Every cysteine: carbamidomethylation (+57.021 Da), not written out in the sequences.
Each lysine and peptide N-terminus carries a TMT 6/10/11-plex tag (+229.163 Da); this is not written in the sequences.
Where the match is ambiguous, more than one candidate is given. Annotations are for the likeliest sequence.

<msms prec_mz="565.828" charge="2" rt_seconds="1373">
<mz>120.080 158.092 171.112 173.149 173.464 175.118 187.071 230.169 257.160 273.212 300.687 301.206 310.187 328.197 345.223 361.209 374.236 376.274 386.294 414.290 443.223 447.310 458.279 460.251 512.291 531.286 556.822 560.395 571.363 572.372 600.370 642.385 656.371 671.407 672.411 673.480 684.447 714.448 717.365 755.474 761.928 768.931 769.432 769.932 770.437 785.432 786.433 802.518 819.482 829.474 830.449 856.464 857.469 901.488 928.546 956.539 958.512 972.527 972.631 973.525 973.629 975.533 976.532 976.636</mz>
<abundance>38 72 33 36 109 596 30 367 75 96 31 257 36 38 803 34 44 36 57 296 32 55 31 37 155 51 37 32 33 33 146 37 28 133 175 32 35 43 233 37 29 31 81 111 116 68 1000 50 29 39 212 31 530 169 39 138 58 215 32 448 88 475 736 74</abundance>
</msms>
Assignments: 786.433 [b5]; 345.223 [y3]; 175.118 [y1]; 857.469 [b6]; 230.169 [tag ion]; 414.290 [b2]; 301.206 [b1]; 717.365 [y6]; 830.449 [y7]; 600.370 [b3]; 956.539 [b7]; 671.407 [b4]; 273.212 [a1]; 257.160 [y2-NH3]; 158.092 [y1-NH3]; 386.294 [a2]; 531.286 [y5]; 829.474 [a6]; 928.546 [a7]; 328.197 [y3-NH3]; 460.251 [y4]; 556.822 [precursor-H2O++]; 572.372 [a3]; 171.112 [int(AV)]; 443.223 [y4-NH3]; 187.071 [int(AD)]
Peptide candidates:
* AIWADAVR [99%]
PTMs: only the fixed ones
Chemical formula: C49[13C]4H84N13[15N]O13
Calculated monoisotopic mass: 1129.6447 Da
Share of listed intensity explained: 58%
Backbone bonds with an ion: 7 of 7
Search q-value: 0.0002
Source protein: Aminoglycoside phosphotransferase domain-containing protein (CTHT_0003060, G0RZI3)
Species: Chaetomium thermophilum
Observed mass: 1129.641 Da
Order taken from the database: none

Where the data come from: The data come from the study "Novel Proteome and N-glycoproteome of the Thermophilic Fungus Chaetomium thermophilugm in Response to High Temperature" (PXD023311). Organism(s): Thermochaetoides thermophila. The sample: strain: CGMCC 3.17990; material: mycelium; medium: CCM medium; time: 3 days growth; temperature: 30, 50 and 55 °C mixed in one TMT set; fraction: 14. Proteolytic enzyme: trypsin. The fragmentation method was HCD, and the measurements were made on Q Exactive Plus.